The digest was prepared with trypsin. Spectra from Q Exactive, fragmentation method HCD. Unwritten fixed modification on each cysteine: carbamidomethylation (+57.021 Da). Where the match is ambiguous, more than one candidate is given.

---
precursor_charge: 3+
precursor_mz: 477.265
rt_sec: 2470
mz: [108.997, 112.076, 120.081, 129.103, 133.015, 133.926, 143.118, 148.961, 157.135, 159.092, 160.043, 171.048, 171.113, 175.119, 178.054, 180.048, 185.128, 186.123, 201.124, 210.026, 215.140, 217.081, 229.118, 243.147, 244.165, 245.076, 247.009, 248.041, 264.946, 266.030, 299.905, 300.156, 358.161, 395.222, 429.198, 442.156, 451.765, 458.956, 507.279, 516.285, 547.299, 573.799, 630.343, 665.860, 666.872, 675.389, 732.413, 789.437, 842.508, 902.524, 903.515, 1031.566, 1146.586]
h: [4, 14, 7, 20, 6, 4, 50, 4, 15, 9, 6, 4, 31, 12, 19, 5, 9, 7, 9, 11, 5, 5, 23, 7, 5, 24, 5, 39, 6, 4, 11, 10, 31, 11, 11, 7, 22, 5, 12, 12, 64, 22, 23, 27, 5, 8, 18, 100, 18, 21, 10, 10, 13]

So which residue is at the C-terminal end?
It is arginine (R).

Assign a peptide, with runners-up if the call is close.
VALDEIGGKPFQR, probability 99%

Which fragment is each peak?
* 789.437 = y7
* 547.299 = y4
* 143.118 = a2
* 171.113 = b2
* 358.161 = int(LDE)
* 665.860 = y12^2+
* 245.076 = int(DE)
* 630.343 = y11^2+
* 229.118 = int(LD)
* 451.765 = y8^2+
* 573.799 = y10^2+
* 902.524 = y8
* 732.413 = y6
* 157.135 = int(AL-CO)
* 1146.586 = y10
* 516.285 = y9^2+
* 175.119 = y1
* 507.279 = y9-H2O^2+
* 395.222 = y7^2+
* 429.198 = int(ALDE)
* 300.156 = int(ALD)
* 1031.566 = y9
* 185.128 = int(AL)
* 201.124 = int(LD-CO)
* 675.389 = y5
* 243.147 = int(GGK)
* 186.123 = int(GK)
* 120.081 = Imm-F
* 217.081 = int(DE-CO)

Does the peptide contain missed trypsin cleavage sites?
No missed sites.

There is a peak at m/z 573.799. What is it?
The peak at m/z 573.799 is assigned to y10^2+, which represents the last 10 residues (DEIGGKPFQR), charge 2+.